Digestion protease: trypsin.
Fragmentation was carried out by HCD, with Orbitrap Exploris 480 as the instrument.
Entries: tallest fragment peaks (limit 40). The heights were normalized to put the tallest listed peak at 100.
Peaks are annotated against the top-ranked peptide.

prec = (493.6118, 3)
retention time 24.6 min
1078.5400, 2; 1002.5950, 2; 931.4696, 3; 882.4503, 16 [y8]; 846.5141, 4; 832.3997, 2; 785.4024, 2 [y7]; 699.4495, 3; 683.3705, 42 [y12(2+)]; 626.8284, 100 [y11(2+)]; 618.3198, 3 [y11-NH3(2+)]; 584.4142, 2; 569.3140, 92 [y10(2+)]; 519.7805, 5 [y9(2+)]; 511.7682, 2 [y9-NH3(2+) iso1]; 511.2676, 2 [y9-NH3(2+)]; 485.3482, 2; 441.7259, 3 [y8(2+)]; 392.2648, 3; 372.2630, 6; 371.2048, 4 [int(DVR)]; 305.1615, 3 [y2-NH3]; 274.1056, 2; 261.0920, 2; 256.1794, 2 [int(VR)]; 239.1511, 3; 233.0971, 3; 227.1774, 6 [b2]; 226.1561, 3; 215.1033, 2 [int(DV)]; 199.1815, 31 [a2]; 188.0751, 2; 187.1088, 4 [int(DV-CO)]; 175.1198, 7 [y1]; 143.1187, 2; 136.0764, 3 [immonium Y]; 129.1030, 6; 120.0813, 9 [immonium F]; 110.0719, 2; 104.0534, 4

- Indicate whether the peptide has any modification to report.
  No modifications to list.

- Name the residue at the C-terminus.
  R, arginine.

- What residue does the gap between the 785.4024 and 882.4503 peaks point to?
  The distance between the peaks is 97.0479, which fits the residue mass of proline (P), 97.0528.

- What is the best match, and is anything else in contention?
  LLDVRPSGGYVFR, confident
Probably mixed in: MESEGVFDVLPKK [z=3] - 261.0920 -> b2 | 372.2630 -> y3 | 485.3482 -> y4 | 584.4142 -> y5 | 846.5141 -> y7